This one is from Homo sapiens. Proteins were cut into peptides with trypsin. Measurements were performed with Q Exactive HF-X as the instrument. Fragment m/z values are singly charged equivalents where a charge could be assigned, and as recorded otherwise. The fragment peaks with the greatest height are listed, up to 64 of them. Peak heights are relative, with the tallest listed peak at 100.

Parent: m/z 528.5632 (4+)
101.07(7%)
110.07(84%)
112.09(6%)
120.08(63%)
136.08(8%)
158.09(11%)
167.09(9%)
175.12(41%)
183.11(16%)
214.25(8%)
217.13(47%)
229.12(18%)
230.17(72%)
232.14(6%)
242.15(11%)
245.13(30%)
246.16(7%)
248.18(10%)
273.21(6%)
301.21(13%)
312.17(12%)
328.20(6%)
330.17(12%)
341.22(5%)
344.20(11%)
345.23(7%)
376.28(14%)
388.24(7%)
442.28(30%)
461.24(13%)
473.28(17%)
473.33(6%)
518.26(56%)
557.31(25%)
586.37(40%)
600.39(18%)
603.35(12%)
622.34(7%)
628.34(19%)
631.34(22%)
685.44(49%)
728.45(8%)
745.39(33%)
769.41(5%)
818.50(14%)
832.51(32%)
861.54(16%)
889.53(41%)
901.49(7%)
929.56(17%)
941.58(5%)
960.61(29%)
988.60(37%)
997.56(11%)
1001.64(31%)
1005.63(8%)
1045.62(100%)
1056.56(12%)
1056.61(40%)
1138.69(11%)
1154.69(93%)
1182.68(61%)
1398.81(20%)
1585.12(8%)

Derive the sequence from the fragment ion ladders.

The precursor's neutral mass is 2110.224 Da, given m/z 528.5632 and charge 4+.

Start at 19.018 (water plus a proton) and follow the y series from the C-terminus:
y1 175.12: +156.10 = R
y2 232.14: +57.02 = G
y3 345.23: +113.09 = L/I
y4 473.28: +128.05 = Q
y5 586.37: +113.09 = L/I
y6 685.44: +99.07 = V
y7 832.51: +147.07 = F
y8 929.56: +97.05 = P
The last y ion falls 1181.67 short of MH+, which corresponds to an unassigned stretch

b series read N-terminus first; origin at a proton (1.007):
b1 301.21: +300.20 = A with the terminal +229.16
b2 461.24: +160.03 = C(+57.02)
b3 818.50: +357.26 = K(+229.16)
b4 889.53: +71.03 = A
b5 988.60: +99.07 = V
b6 1045.62: +57.02 = G
b7 1182.68: +137.06 = H

The peptide (tmt)-AC(cam)K(tmt)AVGHPFVIQLGR is the match, with a theoretical mass of 2110.224 Da. These steps cannot tell L from I.

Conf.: 0.99
Labelled peaks: y1 +R (175.12) | y2 +G (232.14) | y3 +L (345.23) | y4 +Q (473.28) | y5 +I (586.37) | y6 +V (685.44) | y7 +F (832.51) | y8 +P (929.56) | b1 +(tmt)-A (301.21) | b2 +C(cam) (461.24) | b3 +K(tmt) (818.50) | b4 +A (889.53) | b5 +V (988.60) | b6 +G (1045.62) | b7 +H (1182.68) | y1-NH3 (158.09) | y3-NH3 (328.20) | y11-NH3++ (603.35) | a1 (273.21) | a4 (861.54) | a5 (960.61) | a7 (1154.69) | int. PF-CO (217.13) | int. IQ (242.15) | int. PF (245.13) | int. VIQ (341.22) | int. PFV (344.20) | Imm-Q (101.07) | Imm-H (110.07) | Imm-R-NH3 (112.09) | Imm-F (120.08) | intact tag (230.17)